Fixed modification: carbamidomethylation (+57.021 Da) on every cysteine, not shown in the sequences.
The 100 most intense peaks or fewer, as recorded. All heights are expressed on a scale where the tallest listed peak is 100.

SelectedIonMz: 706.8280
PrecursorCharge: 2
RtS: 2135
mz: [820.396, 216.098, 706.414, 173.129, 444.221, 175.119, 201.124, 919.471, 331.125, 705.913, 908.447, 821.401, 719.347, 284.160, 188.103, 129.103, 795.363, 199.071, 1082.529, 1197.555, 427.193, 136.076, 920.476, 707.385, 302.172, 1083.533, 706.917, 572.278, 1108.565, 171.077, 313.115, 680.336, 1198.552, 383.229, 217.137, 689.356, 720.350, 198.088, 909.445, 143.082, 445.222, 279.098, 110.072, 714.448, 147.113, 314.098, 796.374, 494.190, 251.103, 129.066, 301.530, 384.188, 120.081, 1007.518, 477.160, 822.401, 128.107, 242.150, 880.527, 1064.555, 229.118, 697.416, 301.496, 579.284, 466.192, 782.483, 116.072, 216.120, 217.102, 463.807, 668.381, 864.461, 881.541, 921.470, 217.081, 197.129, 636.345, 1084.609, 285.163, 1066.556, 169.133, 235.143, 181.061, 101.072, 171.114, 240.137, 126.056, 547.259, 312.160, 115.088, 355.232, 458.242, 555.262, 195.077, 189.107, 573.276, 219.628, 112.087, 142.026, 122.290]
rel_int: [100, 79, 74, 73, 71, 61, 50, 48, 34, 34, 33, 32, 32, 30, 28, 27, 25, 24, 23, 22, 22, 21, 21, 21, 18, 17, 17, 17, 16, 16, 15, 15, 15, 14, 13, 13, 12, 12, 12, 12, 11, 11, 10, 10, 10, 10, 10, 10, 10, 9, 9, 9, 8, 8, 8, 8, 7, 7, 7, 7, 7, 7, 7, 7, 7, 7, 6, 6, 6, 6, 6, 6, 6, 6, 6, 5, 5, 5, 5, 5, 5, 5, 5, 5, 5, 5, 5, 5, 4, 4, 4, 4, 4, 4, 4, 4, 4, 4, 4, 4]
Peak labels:
820.396 → y7
216.098 → b2
173.129 → int. VT-CO
444.221 → y4
175.119 → y1
201.124 → int. VT
919.471 → y8
331.125 → b3
821.401 → y7 isotope
719.347 → y6
188.103 → a2
199.071 → b2-NH3
1082.529 → y9
1197.555 → y10
427.193 → y4-NH3
136.076 → Imm-Y
920.476 → y8 isotope
1083.533 → y9 isotope
572.278 → y5
313.115 → b3-H2O
1198.552 → y10 isotope
720.350 → y6 isotope
198.088 → b2-H2O
445.222 → y4 isotope
279.098 → int. DY
314.098 → b3-NH3
494.190 → b4
251.103 → int. DY-CO
120.081 → Imm-F
477.160 → b4-NH3
822.401 → y7 2nd isotope
466.192 → a4
217.102 → b2 isotope
217.081 → int. TD
101.072 → Imm-Q
189.107 → a2 isotope
573.276 → y5 isotope
112.087 → Imm-R-NH3
Best candidate: NTDYVTFQPGDR
Reliability: confident
Modifications: none | Calculated monoisotopic mass: 1411.6368 Da | Error: +3.3 ppm | Share of listed intensity explained: 59% | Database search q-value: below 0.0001

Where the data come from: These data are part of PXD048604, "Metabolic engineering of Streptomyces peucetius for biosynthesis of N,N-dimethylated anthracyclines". The analysed material came from Streptomyces peucetius subsp. caesius. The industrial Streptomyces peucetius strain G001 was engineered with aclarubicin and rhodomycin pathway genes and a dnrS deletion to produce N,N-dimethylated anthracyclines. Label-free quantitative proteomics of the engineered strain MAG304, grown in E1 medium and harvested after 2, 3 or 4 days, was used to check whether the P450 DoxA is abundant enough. Protease: trypsin. Fragmentation was carried out by HCD, with Q Exactive HF as the instrument.